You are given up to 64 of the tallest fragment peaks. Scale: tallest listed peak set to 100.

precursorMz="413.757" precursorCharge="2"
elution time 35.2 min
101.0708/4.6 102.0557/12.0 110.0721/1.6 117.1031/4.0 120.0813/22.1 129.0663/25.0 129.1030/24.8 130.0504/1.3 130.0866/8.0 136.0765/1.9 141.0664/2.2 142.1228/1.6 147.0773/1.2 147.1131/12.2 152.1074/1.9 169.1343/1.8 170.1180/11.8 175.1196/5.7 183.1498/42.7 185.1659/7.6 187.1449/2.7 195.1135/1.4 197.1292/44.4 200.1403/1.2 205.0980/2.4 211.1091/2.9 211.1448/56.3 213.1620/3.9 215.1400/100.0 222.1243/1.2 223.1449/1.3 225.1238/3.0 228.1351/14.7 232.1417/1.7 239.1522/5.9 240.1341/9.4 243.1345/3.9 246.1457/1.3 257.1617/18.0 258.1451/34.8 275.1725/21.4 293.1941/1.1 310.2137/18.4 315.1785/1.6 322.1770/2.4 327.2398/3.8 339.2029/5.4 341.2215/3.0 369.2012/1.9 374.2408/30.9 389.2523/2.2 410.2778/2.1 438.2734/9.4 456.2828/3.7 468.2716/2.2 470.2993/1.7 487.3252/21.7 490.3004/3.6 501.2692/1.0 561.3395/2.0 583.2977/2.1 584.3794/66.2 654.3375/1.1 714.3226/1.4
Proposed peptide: EIPLVQK - uncertain / EIPIVQK - uncertain / ELPLVQK - outside chance
These differ only by I and L, which have the same mass.
Neutral mass: 825.499 Da
Marked peaks (first sequence): 215.1400 a2; 584.3794 y5; 211.1448 IP internal; 183.1498 IP-CO internal; 258.1451 y2-NH3; 374.2408 y3; 129.1030 y1-H2O; 487.3252 y4; 275.1725 y2; 310.2137 PLV internal; 257.1617 y2-H2O; 228.1351 VQ internal; 147.1131 y1; 102.0557 a1; 438.2734 PLVQ internal; 130.0866 y1-NH3; 185.1659 LV-CO internal; 101.0708 immonium Q; 243.1345 b2; 213.1620 LV internal; 225.1238 b2-H2O; 341.2215 LVQ internal; 322.1770 b3-H2O; 470.2993 y4-NH3; 200.1403 VQ-CO internal

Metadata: Conditions of this sample: material: cell pellet. The protease used was trypsin. MS instrument: Q Exactive.